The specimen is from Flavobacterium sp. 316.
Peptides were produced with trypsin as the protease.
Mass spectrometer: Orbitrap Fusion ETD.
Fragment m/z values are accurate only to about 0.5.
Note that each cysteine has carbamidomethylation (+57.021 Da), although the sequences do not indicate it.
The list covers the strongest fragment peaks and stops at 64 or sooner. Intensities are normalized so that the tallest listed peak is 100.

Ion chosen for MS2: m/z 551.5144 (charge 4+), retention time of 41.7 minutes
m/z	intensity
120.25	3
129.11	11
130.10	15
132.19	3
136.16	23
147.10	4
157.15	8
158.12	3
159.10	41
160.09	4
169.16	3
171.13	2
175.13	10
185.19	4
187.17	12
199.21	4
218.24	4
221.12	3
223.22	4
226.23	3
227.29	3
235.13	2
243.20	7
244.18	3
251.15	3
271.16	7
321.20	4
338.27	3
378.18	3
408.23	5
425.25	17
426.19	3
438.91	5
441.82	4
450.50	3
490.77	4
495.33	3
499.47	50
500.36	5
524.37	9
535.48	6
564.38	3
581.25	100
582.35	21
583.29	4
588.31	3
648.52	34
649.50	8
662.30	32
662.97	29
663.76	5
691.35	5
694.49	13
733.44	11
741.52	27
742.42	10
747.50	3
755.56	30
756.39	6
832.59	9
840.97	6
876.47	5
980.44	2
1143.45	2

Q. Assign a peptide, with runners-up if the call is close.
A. RYNRYEDYYWIGVSYR, 99%

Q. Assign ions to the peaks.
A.
129.11,a1
136.16,Y immonium
157.15,y1-18
159.10,W immonium
175.13,y1
321.20,y2-17
338.27,y2
408.23,y3-17
425.25,y3
426.19,y3+i
499.47,b7^2
524.37,y4
564.38,y5-17
581.25,y5
582.35,y5+i
662.30,b9^2
694.49,y6
755.56,b10^2
980.44,b7-17

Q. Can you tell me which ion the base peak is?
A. m/z 581.25 is labelled y5, which refers to the last 5 residues (GVSYR), charge 1+.

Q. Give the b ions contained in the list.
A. b7, b9 and b10.

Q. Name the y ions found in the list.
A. y1, y2, y3, y4, y5 and y6.